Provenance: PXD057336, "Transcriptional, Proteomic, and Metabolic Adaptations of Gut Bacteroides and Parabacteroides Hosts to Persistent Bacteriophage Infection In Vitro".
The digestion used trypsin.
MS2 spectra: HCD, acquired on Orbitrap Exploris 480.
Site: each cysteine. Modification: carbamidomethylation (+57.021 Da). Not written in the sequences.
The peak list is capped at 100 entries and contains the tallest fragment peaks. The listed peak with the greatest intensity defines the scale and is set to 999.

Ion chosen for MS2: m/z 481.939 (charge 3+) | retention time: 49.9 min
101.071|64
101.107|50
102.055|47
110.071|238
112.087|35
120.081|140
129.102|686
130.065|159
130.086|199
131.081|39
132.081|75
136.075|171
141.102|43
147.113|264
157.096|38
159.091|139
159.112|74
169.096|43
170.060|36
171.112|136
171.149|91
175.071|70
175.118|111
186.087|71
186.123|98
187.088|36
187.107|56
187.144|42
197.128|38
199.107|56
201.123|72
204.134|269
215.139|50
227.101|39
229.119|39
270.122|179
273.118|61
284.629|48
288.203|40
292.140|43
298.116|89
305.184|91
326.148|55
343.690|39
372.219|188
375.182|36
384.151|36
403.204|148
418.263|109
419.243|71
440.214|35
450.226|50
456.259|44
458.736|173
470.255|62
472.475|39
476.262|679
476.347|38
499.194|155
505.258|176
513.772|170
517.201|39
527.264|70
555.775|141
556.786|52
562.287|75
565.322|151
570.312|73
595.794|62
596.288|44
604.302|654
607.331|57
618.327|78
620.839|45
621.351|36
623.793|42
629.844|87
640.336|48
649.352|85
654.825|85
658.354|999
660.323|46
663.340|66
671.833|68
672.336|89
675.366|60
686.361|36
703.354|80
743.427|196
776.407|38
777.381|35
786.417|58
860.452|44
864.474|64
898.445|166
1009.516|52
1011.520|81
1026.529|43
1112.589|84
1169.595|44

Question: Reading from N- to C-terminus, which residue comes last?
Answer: Lysine, K.

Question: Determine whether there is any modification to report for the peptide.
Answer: Nope.

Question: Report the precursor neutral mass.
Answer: 1442.795 Da, where the mass equals 3 times (m/z − 1.00728).

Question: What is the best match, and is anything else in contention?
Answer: KGELRPMVDLTGK
Certainty: almost certain
Lower-ranked matches: n/a

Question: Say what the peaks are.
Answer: 101.11 [a1+]; 102.06 [imm. E]; 112.09 [imm. R-NH3]; 129.10 [y1-H2O+]; 130.09 [y1-NH3+]; 147.11 [y1+]; 169.10 [b2-NH3+]; 186.12 [b2+]; 187.11 [y2-NH3+]; 201.12 [y4-NH3++]; 204.13 [y2+]; 305.18 [y3+]; 418.26 [y4+]; 456.26 [b8++]; 476.26 [prec-NH3+++]; 505.26 [b9-NH3++]; 513.77 [b9++]; 565.32 [y10++]; 570.31 [b10++]; 620.84 [b11++]; 629.84 [y11++]; 649.35 [b12++]; 658.35 [y12++]; 860.45 [y8+]; 1009.52 [b9-NH3+]; 1026.53 [b9+]